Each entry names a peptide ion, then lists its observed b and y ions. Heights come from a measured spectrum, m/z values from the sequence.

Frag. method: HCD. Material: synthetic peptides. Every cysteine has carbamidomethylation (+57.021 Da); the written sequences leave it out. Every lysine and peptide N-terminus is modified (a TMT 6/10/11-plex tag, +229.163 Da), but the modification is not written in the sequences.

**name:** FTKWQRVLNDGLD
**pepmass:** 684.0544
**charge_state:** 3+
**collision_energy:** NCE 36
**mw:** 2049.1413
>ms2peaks
134.045; 14 y1
247.129; 14 y2
377.239; 18 b1
418.276; 25 b3 2+
478.286; 7 b2
511.315; 21 b4 2+
575.345; 14 b5 2+
653.395; 14 b6 2+
702.929; 11 b7 2+
786.938; 7 y11 2+
816.493; 11 b9 2+
837.462; 11 y12 2+
874.006; 50 b10 2+
902.517; 100 b11 2+
959.059; 11 b12 2+
1215.612; 4 y10

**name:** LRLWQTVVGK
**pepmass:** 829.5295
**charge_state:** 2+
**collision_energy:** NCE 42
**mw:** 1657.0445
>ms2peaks
343.254; 50 b1
376.276; 74 y1
433.297; 100 y2
463.792; 7 b5 2+
499.355; 53 b2
514.316; 10 b6 2+
532.366; 55 y3
563.850; 5 b7 2+
612.439; 10 b3
631.434; 23 y4
658.406; 8 y9 2+
732.482; 27 y5
798.519; 18 b4
860.540; 17 y6
926.577; 9 b5
1027.625; 9 b6
1046.620; 13 y7
1126.693; 6 b7
1159.704; 9 y8
1225.762; 4 b8
1282.783; 9 b9

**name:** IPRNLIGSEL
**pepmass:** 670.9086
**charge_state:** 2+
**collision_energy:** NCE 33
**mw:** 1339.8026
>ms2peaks
132.102; 6 y1
261.145; 5 y2
343.254; 81 b1
348.177; 3 y3
405.198; 4 y4
412.271; 12 b5 2+
468.813; 25 b6 2+
497.324; 8 b7 2+
540.840; 19 b8 2+
605.361; 100 b9 2+
823.535; 3 b5
936.619; 7 b6
993.641; 5 b7
998.563; 66 y9
1080.673; 3 b8
1209.715; 2 b9

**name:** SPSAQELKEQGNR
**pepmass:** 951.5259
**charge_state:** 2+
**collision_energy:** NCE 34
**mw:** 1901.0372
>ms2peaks
175.119; 22 y1
317.202; 100 b1
346.183; 9 y3
474.242; 30 y4
501.287; 11 b3
537.317; 4 y7 2+
572.324; 9 b4
603.284; 9 y5
650.387; 2 b8 2+
700.383; 9 b5
701.386; 4 y10 2+
714.909; 2 b9 2+
778.938; 4 b10 2+
793.428; 67 y12 2+
829.425; 15 b6
864.470; 13 b12 2+
960.542; 11 y6
1073.626; 13 y7
1202.669; 4 y8
1299.767; 2 b8
1330.728; 4 y9
1428.810; 7 b9
1585.850; 15 y12
1727.933; 4 b12

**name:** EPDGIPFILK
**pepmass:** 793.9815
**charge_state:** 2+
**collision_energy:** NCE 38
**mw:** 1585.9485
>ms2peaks
359.213; 100 b1
376.276; 50 y1
423.786; 2 y5 2+
456.266; 4 b2
489.360; 37 y2
571.292; 65 b3
602.444; 15 y3
614.879; 4 y9 2+
628.314; 28 b4
741.398; 31 b5
749.512; 4 y4
838.451; 2 b6
846.565; 69 y5
959.649; 2 y6
985.519; 5 b7
1016.671; 16 y7
1098.603; 4 b8
1131.698; 2 y8
1211.687; 2 b9
1228.750; 11 y9